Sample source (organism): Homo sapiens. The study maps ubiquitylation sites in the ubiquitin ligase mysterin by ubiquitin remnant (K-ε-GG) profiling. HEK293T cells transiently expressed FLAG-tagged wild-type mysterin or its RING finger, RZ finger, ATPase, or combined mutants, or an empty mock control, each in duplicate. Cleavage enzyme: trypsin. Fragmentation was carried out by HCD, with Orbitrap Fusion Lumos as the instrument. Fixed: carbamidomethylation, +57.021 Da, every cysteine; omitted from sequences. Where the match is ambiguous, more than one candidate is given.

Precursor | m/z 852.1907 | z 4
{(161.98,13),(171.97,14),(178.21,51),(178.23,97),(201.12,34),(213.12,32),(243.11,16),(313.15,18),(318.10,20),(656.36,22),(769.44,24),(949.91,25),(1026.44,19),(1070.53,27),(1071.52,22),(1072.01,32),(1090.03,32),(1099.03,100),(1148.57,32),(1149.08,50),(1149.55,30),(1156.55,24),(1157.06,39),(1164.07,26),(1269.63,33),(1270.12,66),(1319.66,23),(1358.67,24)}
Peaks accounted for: 213.12 -> y_2+; 1070.53 -> y_21++; 1099.03 -> y_22++; 1148.57 -> y_23++; 1269.63 -> y_26++; 656.36 -> b_7+; 769.44 -> b_8+; 1090.03 -> y_22-H2O++; 201.12 -> a_2+; 1270.12 -> y_26++ iso1
Candidate peptides:
- VEGAVSLLVGGQVGTETLVTHGK[+114.0429]GGPAHSEGPGPP (60%)
- another sequence or form (40%)